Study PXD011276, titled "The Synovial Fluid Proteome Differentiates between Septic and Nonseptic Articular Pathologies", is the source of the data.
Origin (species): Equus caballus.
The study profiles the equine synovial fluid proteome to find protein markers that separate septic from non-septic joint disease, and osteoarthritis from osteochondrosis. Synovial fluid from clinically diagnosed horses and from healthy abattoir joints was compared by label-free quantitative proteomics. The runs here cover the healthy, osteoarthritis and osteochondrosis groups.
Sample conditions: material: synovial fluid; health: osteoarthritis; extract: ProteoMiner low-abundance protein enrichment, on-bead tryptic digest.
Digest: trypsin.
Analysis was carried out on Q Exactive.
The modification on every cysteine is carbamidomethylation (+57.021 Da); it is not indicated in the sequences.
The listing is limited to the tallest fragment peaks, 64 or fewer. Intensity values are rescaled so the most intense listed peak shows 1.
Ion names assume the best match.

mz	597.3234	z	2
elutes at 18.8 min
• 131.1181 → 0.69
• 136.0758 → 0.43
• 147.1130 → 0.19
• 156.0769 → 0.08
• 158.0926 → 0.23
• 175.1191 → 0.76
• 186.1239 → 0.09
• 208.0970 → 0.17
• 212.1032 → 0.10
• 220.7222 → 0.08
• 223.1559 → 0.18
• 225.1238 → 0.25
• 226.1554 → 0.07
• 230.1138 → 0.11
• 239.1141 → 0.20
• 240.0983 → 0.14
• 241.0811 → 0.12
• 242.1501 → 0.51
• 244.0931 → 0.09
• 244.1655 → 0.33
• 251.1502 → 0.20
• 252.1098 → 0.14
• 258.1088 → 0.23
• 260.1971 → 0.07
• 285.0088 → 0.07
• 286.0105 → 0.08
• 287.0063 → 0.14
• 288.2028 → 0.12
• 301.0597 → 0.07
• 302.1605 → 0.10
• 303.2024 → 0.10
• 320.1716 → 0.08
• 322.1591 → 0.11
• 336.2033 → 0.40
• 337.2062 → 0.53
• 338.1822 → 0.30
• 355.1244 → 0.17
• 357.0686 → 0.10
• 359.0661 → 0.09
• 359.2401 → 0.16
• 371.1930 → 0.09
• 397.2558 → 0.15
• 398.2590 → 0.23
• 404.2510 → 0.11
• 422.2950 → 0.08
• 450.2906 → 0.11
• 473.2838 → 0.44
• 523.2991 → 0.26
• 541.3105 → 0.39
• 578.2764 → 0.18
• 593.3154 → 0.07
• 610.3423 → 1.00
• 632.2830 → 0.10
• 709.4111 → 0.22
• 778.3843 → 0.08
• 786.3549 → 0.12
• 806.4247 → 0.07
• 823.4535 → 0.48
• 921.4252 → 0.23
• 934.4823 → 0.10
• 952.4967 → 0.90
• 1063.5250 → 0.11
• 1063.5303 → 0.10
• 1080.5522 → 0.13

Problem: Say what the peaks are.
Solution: 175.1191 y1, 288.2028 y2, 359.2401 y3, 473.2838 y4, 610.3423 y5, 709.4111 y6, 823.4535 y7, 952.4967 y8, 1080.5522 y9, 242.1501 b2, 371.1930 b3, 158.0926 y1-17, 593.3154 y5-17, 806.4247 y7-17, 934.4823 y8-18, 1063.5303 y9-17, 225.1238 b2-17, 230.1138 internal QE-28, 240.0983 internal QE-18, 244.0931 internal EN, 252.1098 internal HN, 258.1088 internal QE

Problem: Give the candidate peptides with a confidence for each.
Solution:
#1 IQENVHNAIR [99%]

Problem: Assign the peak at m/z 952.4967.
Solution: That peak, m/z 952.4967, is y8: the last 8 residues (ENVHNAIR), charge 1+.